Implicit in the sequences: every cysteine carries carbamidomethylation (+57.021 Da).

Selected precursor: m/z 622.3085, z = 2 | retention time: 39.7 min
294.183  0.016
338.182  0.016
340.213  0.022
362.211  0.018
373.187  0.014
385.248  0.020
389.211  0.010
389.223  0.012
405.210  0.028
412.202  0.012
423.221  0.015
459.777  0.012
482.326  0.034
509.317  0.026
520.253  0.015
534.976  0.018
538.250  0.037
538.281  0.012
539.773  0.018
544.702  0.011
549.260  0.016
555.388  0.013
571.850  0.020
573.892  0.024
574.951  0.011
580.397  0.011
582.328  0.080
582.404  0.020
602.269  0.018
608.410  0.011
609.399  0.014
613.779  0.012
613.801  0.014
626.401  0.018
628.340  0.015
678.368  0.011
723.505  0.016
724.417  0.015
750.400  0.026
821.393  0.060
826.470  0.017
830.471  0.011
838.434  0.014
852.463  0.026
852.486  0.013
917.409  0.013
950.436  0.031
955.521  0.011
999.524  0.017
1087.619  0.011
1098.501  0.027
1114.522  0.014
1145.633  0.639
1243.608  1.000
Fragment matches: 294.183 [y2]; 423.221 [y3]; 538.250 [y4]; 750.400 [y6]; 917.409 [y7]; 821.393 [b7]; 950.436 [b8]; 549.260 [b9^2+]; 405.210 [y3-18]; 509.317 [b5-98]; 362.211 [b7-98^2+]; 852.463 [b8-98]; 999.524 [b9-98]; 613.801 [precursor-17^2+]; 1243.608 [precursor]
Match: RLGS(+79.97)LVDEFK (prob. 90%)
Mods: phosphorylation on S4; Calculated monoisotopic mass: 1242.6010 Da; Precursor error: +1.2 ppm; Matched intensity: 51%; Bonds covered: 6 of 9; Species: Homo sapiens; Measured neutral mass: 1242.602 Da; Stretches of unproven order: R1-G3, L5-V6

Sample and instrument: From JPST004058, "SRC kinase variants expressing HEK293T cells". The material is from Homo sapiens. Conditions of this sample: strain: HEK293T; material: cell lysate; extract: TiO2 phosphopeptide enrichment. Proteolytic enzyme: trypsin.